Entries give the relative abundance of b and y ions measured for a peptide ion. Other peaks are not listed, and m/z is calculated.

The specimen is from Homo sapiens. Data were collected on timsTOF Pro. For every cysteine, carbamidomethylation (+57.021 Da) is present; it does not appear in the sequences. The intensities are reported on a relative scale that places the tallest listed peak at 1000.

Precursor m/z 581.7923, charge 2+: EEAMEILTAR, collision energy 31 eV
    259.092 , 455 b_2
    347.204 , 310 y_3
    460.288 , 380 y_4
    573.372 , 1000 y_5
    702.414 , 96 y_6
    833.455 , 396 y_7
    904.492 , 348 y_8

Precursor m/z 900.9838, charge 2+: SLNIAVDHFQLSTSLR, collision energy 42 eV
    315.166 , 447 b_3
    375.235 , 477 y_3
    428.250 , 641 b_4
    476.283 , 535 y_4
    499.287 , 335 b_5
    563.315 , 159 y_5
    598.356 , 300 b_6
    676.399 , 1000 y_6
    713.383 , 376 b_7
    804.457 , 306 y_7
    850.442 , 412 b_8
    951.526 , 512 y_8
    997.510 , 259 b_9
    1088.585 , 353 y_9
    1203.612 , 747 y_10
    1302.680 , 618 y_11
    1373.717 , 359 y_12
    1486.801 , 135 y_13

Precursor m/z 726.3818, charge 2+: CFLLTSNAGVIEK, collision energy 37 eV
    389.239 , 319 y_3
    421.190 , 438 b_3
    545.329 , 62 y_5
    616.366 , 386 y_6
    817.441 , 1000 y_8
    918.489 , 167 y_9
    1031.573 , 424 y_10
    1144.657 , 419 y_11

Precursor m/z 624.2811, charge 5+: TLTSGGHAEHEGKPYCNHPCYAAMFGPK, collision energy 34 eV
    244.166 , 474 y_2
    301.187 , 712 y_3
    448.255 , 281 y_4
    517.262 , 325 b_6
    571.262 , 909 y_10(2+)
    579.296 , 372 y_5
    589.265 , 84 b_12(2+)
    639.792 , 551 y_11(2+)
    650.333 , 438 y_6
    653.313 , 234 b_13(2+)
    696.813 , 204 y_12(2+)
    721.370 , 1000 y_7
    776.828 , 537 y_13(2+)
    858.360 , 788 y_14(2+)
    884.433 , 168 y_8
    906.886 , 978 y_15(2+)
    920.408 , 343 b_17(2+)
    991.459 , 314 b_10
    999.445 , 212 y_17(2+)
    1044.464 , 398 y_9
    1063.966 , 511 y_18(2+)
    1141.517 , 503 y_10
    1197.017 , 226 y_20(2+)
    1234.529 , 175 b_22(2+)
    1278.576 , 128 y_11
    1392.619 , 515 y_12
    1437.613 , 266 b_26(2+)
    1552.649 , 109 y_13

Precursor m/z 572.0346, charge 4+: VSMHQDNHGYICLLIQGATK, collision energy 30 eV
    248.160 , 512 y_2
    376.219 , 400 y_4
    455.207 , 153 b_4
    475.201 , 549 b_8(2+)
    503.712 , 795 b_9(2+)
    504.278 , 414 y_5
    585.243 , 926 b_10(2+)
    617.362 , 661 y_6
    641.785 , 1000 b_11(2+)
    721.801 , 819 b_12(2+)
    730.446 , 358 y_7
    778.343 , 405 b_13(2+)
    812.336 , 400 b_7

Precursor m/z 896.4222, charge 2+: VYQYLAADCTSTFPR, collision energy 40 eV
    391.198 , 800 b_3
    419.240 , 592 y_3
    520.288 , 928 y_4
    554.261 , 664 b_4
    607.320 , 648 y_5
    667.345 , 480 b_5
    708.367 , 1000 y_6
    868.398 , 816 y_7
    983.425 , 168 y_8
    1054.462 , 344 y_9
    1084.477 , 600 b_9
    1125.499 , 352 y_10
    1238.583 , 96 y_11
    1401.647 , 472 y_12
    1529.705 , 464 y_13

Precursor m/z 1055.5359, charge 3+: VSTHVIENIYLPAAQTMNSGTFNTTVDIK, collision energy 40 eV
    375.224 , 464 y_3
    548.288 , 741 y_10(2+)
    575.340 , 584 y_5
    578.803 , 530 b_10(2+)
    635.346 , 723 b_11(2+)
    676.388 , 783 y_6
    766.409 , 668 b_7
    790.430 , 187 y_7
    828.898 , 506 y_15(2+)
    880.452 , 1000 b_8
    948.462 , 632 y_18(2+)
    993.536 , 337 b_9
    1035.520 , 687 b_19(2+)
    1064.031 , 78 b_20(2+)
    1095.568 , 283 y_10
    1156.600 , 554 b_10
    1269.684 , 337 b_11
    1296.643 , 355 y_12
    1395.692 , 464 b_26(2+)
    1508.811 , 235 b_14
    1528.731 , 259 y_14

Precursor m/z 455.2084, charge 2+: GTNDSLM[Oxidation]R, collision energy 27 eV
    322.154 , 328 y_2
    388.146 , 362 b_4
    435.238 , 1000 y_3
    522.270 , 336 y_4
    588.262 , 396 b_6
    637.297 , 328 y_5
    751.340 , 379 y_6

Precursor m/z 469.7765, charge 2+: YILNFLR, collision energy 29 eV
    277.155 , 906 b_2
    435.271 , 670 y_3
    549.314 , 1000 y_4
    662.398 , 1000 y_5
    775.482 , 812 y_6

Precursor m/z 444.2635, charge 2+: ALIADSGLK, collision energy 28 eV
    317.218 , 232 y_3
    404.250 , 147 y_4
    519.277 , 802 y_5
    590.314 , 1000 y_6
    703.398 , 534 y_7
    816.483 , 186 y_8

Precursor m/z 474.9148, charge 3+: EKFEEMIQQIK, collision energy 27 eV
    258.145 , 358 b_2
    260.197 , 427 y_2
    516.314 , 1000 y_4
    534.256 , 318 b_4
    629.398 , 486 y_5
    663.298 , 153 b_5
    760.439 , 312 y_6
    794.339 , 361 b_6
    1035.482 , 293 b_8

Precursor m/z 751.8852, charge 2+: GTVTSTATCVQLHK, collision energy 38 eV
    284.172 , 656 y_2
    359.193 , 720 b_4
    446.225 , 728 b_5
    525.314 , 432 y_4
    624.383 , 528 y_5
    784.413 , 336 y_6
    885.461 , 1000 y_7
    956.498 , 744 y_8
    1057.546 , 528 y_9
    1144.578 , 392 y_10
    1245.626 , 400 y_11
    1344.694 , 312 y_12

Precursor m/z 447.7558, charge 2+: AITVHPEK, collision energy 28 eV
    276.155 , 558 y_2
    373.208 , 942 y_3
    510.267 , 373 y_4
    609.336 , 442 y_5
    710.383 , 1000 y_6
    748.399 , 185 b_7
    823.467 , 264 y_7